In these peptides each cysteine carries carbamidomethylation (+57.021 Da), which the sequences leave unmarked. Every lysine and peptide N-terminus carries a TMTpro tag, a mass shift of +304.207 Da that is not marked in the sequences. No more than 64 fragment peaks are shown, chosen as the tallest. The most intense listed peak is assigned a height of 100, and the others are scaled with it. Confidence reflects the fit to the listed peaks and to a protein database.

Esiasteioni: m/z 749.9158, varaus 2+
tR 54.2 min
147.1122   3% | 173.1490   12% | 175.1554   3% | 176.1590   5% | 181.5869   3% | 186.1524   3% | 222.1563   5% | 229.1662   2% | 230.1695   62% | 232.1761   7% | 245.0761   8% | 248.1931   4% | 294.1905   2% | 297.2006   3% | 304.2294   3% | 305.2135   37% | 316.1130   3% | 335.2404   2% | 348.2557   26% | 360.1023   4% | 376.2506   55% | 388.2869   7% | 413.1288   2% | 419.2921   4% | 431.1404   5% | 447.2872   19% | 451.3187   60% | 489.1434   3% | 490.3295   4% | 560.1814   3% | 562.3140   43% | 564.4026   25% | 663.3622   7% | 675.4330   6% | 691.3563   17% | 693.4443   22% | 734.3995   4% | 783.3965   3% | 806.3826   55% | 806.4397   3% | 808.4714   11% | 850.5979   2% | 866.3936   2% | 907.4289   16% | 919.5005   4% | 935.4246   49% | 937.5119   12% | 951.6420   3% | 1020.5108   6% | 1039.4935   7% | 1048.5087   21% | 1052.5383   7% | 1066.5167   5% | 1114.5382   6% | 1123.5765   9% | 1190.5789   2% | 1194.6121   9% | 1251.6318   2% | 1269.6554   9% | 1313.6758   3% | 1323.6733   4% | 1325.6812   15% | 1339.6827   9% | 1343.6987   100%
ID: AADEDELK (confidence 0.99)
Molecular formula: C52[13C]14H109N11[15N]4O23
Mass error: -0.1 ppm
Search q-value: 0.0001
Protein: Collagen alpha-3(VI) chain (Col6a3, E9PWQ3)
Position in protein: 585-592
Protein's organism: Mus musculus
Measured neutral mass: 1497.817 Da
Order not fixed by the main ion series: none
Identified fragments:
147.1122   3% (?) | 173.1490   12% (?) | 175.1554   3% (?) | 176.1590   5% (?) | 181.5869   3% (?) | 186.1524   3% (?) | 222.1563   5% (?) | 229.1662   2% (?) | 230.1695   62% (?) | 232.1761   7% (?) | 245.0761   8% (internal DE) | 248.1931   4% (?) | 294.1905   2% (?) | 297.2006   3% (?) | 304.2294   3% (?) | 305.2135   37% (intact tag) | 316.1130   3% (internal ADE) | 335.2404   2% (?) | 348.2557   26% (a1) | 360.1023   4% (internal DED) | 376.2506   55% (b1) | 388.2869   7% (?) | 413.1288   2% (?) | 419.2921   4% (a2) | 431.1404   5% (internal ADED) | 447.2872   19% (b2) | 451.3187   60% (y1) | 489.1434   3% (internal DEDE) | 490.3295   4% (?) | 560.1814   3% (?) | 562.3140   43% (b3) | 564.4026   25% (y2) | 663.3622   7% (a4) | 675.4330   6% (y3-H2O) | 691.3563   17% (b4) | 693.4443   22% (y3) | 734.3995   4% (?) | 783.3965   3% (?) | 806.3826   55% (b5) | 806.4397   3% (?) | 808.4714   11% (y4) | 850.5979   2% (?) | 866.3936   2% (?) | 907.4289   16% (a6) | 919.5005   4% (y5-H2O) | 935.4246   49% (b6) | 937.5119   12% (y5) | 951.6420   3% (?) | 1020.5108   6% (a7) | 1039.4935   7% (?) | 1048.5087   21% (b7) | 1052.5383   7% (y6) | 1066.5167   5% (?) | 1114.5382   6% (?) | 1123.5765   9% (y7) | 1190.5789   2% (?) | 1194.6121   9% (?) | 1251.6318   2% (?) | 1269.6554   9% (?) | 1313.6758   3% (?) | 1323.6733   4% (?) | 1325.6812   15% (?) | 1339.6827   9% (?) | 1343.6987   100% (?)

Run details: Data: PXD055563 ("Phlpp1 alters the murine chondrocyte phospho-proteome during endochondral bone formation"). This sample is of Mus musculus origin. Sample conditions: material: chondrocytes; extract: total protein (unenriched); fraction: 12. The proteins had been digested by trypsin. Analysis was carried out on Orbitrap Fusion Lumos.